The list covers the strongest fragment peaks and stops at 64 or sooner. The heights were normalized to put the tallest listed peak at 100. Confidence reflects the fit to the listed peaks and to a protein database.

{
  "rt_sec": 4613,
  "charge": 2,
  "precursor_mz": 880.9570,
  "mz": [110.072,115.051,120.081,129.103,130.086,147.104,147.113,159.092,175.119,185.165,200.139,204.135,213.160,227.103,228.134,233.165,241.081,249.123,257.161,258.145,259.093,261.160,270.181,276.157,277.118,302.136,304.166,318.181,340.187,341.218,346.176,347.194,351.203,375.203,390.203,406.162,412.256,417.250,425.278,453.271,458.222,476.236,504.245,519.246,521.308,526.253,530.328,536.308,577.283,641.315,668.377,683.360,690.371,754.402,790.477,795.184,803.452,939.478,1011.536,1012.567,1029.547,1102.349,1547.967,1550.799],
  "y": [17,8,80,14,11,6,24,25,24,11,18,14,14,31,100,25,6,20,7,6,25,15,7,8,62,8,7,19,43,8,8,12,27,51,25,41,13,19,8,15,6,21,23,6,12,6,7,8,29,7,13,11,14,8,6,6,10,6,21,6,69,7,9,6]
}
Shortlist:
  [Carbamyl]-ALFEEVPELLTEAEK | 0.99
Modified residues: carbamylation on the N-terminus
Chemical formula: C79H125N17O28
Calculated monoisotopic mass: 1759.8880 Da
Precursor mass error: +6.5 ppm
Matched intensity: 72%
Cleavages seen: 12 of 14
Taxon: Homo sapiens
Neutral mass: 1759.899 Da
Order not fixed by the main ion series: E5-V6, P7-E8
Annotation: 115.05 is b1; 120.08 is imm. F; 129.10 is y1-H2O; 130.09 is y1-NH3; 147.11 is y1; 200.14 is a2; 227.10 is int(PE); 228.13 is b2; 233.17 is int(LF-CO); 241.08 is int(EE-H2O); 249.12 is int(FE-CO); 258.15 is y2-H2O; 259.09 is int(EE); 261.16 is int(LF); 276.16 is y2; 277.12 is int(FE); 302.14 is int(TEA); 340.19 is int(PEL); 347.19 is y3; 375.20 is b3; 390.20 is int(LFE); 406.16 is int(FEE); 453.27 is int(PELL); 458.22 is y4-H2O; 476.24 is y4; 504.25 is b4; 519.25 is int(LFEE); 577.28 is y5; 683.36 is int(PELLTE); 690.37 is y6; 803.45 is y7; 1011.54 is y9-H2O; 1029.55 is y9

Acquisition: The sample under study is from Homo sapiens. Sample conditions: clinical group: histologically normal; time: adult; material: CD4+ T cells; extract: basic reversed-phase peptide fractionation; method: basic reversed-phase fractionation, LTQ Orbitrap Velos; fraction: 05. Proteins were digested with trypsin. MS/MS fragmentation: HCD.